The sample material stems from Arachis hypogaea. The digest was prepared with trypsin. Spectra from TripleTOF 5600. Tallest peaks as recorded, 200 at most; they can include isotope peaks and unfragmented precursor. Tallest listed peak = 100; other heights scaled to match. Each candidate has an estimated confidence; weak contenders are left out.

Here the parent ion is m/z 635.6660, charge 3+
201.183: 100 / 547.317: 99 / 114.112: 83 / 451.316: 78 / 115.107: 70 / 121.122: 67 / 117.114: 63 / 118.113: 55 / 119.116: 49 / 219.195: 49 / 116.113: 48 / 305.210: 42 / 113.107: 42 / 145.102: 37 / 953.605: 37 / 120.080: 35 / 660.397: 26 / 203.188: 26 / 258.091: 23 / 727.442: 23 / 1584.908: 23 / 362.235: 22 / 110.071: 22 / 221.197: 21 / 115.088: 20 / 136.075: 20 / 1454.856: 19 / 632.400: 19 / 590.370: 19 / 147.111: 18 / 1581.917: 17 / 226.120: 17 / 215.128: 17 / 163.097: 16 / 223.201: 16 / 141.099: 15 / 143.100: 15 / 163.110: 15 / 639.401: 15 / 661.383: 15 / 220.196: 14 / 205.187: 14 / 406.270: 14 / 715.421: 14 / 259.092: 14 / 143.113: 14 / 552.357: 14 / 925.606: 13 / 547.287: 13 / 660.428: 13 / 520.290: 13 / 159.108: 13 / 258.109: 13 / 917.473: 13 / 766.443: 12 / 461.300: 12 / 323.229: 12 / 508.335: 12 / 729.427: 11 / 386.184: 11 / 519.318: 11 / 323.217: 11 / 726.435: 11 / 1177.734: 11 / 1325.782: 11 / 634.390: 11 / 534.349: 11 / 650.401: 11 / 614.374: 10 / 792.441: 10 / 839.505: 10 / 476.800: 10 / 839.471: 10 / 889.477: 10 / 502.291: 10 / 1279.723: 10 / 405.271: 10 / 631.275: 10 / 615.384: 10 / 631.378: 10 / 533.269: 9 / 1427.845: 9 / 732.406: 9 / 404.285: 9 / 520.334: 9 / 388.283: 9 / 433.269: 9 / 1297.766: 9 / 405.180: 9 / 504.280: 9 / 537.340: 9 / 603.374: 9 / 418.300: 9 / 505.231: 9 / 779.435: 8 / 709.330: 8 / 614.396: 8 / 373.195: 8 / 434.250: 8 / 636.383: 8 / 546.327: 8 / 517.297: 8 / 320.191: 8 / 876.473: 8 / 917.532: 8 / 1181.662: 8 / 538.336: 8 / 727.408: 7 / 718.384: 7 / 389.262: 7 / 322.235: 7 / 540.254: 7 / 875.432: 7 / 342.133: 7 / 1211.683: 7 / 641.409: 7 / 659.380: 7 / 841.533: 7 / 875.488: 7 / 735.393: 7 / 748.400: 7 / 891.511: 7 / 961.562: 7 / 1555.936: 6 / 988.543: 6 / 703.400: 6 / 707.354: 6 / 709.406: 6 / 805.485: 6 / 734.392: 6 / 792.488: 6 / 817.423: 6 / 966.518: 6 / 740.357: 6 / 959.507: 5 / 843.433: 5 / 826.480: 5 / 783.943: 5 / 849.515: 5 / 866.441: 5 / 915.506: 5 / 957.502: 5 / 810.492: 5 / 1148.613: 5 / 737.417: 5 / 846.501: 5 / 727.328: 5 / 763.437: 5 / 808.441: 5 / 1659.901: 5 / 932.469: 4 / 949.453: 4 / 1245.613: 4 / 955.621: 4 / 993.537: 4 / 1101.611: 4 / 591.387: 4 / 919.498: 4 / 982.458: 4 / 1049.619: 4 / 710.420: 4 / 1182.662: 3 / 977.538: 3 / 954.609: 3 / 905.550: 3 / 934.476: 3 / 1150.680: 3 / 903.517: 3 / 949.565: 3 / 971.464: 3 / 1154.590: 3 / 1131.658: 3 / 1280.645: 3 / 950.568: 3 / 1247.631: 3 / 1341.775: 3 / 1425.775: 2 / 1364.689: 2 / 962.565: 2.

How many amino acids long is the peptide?
It contains 11 residues.

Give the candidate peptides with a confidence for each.
[iTRAQ8plex]-GANIPC[Carbamidomethyl]LC[Carbamidomethyl]TYK[iTRAQ8plex]
Conf.: secure, 99%

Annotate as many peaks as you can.
547.32 = b3+, 114.11 = tag reporter, 451.32 = y1+, 115.11 = tag reporter, 121.12 = tag reporter, 117.11 = tag reporter, 118.11 = tag reporter, 119.12 = tag reporter, 116.11 = tag reporter, 305.21 = tag ion, 113.11 = tag reporter, 660.40 = b4+, 362.24 = b1+, 136.08 = imm. Y, 632.40 = a4+, 715.42 = y3+, 917.47 = b6+, 519.32 = a3+, 614.37 = y2+, 889.48 = a6+, 405.27 = a2+, 433.27 = b2+, 988.54 = y5+, 1245.61 = y7+

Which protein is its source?
Bifunctional inhibitor/plant lipid transfer protein/seed storage helical domain-containing protein (Ahy_B07g088739, A0A444YFA6), residues 65 to 75 (other genes whose proteins hold it: 1).

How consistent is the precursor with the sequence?
The mass error is -18.2 ppm, as the calculated m/z is 635.6776.